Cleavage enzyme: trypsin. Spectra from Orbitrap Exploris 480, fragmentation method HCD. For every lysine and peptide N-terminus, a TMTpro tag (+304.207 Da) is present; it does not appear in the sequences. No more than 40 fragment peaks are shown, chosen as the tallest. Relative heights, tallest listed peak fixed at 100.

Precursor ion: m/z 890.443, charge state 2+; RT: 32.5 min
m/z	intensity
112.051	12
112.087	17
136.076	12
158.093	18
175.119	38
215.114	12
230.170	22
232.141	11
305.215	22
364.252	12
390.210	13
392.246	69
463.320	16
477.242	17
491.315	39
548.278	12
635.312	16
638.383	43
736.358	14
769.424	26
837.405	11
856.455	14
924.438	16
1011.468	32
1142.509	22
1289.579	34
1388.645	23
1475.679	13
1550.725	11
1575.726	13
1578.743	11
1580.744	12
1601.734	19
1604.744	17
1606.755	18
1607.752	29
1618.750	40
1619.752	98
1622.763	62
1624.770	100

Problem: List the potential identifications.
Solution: SVFMSSTTSASGTGR
Assignment confidence: 99%

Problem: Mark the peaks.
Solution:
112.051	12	unknown
112.087	17	imm(R-NH3)
136.076	12	unknown
158.093	18	y1-NH3
175.119	38	y1
215.114	12	y2-NH3
230.170	22	unknown
232.141	11	y2
305.215	22	whole tag
364.252	12	a1
390.210	13	y4
392.246	69	b1
463.320	16	a2
477.242	17	y5
491.315	39	b2
548.278	12	y6
635.312	16	y7
638.383	43	b3
736.358	14	y8
769.424	26	b4
837.405	11	y9
856.455	14	b5
924.438	16	y10
1011.468	32	y11
1142.509	22	y12
1289.579	34	y13
1388.645	23	y14
1475.679	13	unknown
1550.725	11	unknown
1575.726	13	unknown
1578.743	11	unknown
1580.744	12	unknown
1601.734	19	unknown
1604.744	17	unknown
1606.755	18	unknown
1607.752	29	unknown
1618.750	40	unknown
1619.752	98	unknown
1622.763	62	unknown
1624.770	100	unknown

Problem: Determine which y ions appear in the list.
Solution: y1, y2, y4, y5, y6, y7, y8, y9, y10, y11, y12, y13 and y14.

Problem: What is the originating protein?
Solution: E3 UFM1-protein ligase 1 (UFL1, O94874), residues 519 to 533.

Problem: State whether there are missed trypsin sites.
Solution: Zero missed sites.

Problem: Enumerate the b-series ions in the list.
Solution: b1, b2, b3, b4 and b5.